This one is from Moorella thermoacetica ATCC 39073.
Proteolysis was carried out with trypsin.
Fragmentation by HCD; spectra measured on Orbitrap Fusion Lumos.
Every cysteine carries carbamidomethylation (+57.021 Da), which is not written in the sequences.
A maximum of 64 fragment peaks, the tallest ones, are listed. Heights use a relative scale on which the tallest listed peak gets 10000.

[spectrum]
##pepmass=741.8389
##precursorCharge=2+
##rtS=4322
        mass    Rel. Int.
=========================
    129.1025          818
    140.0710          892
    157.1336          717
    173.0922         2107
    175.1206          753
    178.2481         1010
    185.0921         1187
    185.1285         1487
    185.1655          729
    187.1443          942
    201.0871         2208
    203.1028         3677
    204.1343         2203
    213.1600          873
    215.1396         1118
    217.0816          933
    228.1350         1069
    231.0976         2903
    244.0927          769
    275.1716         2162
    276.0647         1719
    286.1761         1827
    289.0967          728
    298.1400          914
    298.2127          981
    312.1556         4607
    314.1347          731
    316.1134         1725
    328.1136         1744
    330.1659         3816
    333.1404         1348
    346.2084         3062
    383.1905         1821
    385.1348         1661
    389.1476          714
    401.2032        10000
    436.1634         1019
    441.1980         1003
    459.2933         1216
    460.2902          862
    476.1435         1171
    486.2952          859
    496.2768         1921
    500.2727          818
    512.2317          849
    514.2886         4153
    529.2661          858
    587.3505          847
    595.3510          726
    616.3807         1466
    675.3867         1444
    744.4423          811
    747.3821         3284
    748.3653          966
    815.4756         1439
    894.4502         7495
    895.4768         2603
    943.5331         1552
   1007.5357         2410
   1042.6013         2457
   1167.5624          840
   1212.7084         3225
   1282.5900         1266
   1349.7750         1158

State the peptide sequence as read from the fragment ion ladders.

The 2+ precursor ion, m/z 741.8389, has neutral mass 1481.663 Da.

Take water plus a proton (19.018) as the start and read the y series from the C-terminus:
y2 204.1343: +185.1165 = maybe G + K; order not shown
y3 275.1716: +71.0373 = A
y4 346.2084: +71.0368 = A
y5 459.2933: +113.0849 = L/I
y6 587.3505: +128.0572 = Q
y7 747.3821: +160.0316 = C(+57.02)
y8 894.4502: +147.0681 = F
y9 1007.5357: +113.0855 = L/I
y10 1167.5624: +160.0267 = C(+57.02)
y11 1282.5900: +115.0276 = D
From the last y ion up to MH+: 200.08 = maybe A + E; order not shown

b ladder, starting at 1.007 for a proton, read from the N-terminus:
b2 201.0871: +200.0798 = maybe A + E; order not shown
b3 316.1134: +115.0263 = D
b4 476.1435: +160.0301 = C(+57.02)

The steps fix <gap 200.0798>DCLFCQLAA<gap 185.1165>, where a mass stands for residues that they leave open. I and L are not distinguished.

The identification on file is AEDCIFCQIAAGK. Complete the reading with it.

200.0798: AE, 200.080 by calculation
185.1165: GK, 185.116 by calculation
Calculated mass 1481.664 Da; observed 1481.663 Da.

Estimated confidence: 0.99
Ions assigned: 129.10 is y1-H2O; 173.09 is a2; 201.09 is b2; 204.13 is y2; 275.17 is y3; 316.11 is b3; 346.21 is y4; 389.15 is internal DCI; 436.16 is internal FCQ; 459.29 is y5; 476.14 is b4; 587.35 is y6; 747.38 is y7; 894.45 is y8; 1007.54 is y9; 1167.56 is y10; 1282.59 is y11
Likely interfering peptide: TETTPDDIHGIVQAQGVLTAR, 3+, precursor 741.39. Ions: 175.12 is y1; 231.10 is b2; 460.29 is y4; 616.38 is y6; 815.48 is y8; 943.53 is y9; 1042.60 is y10; 1212.71 is y12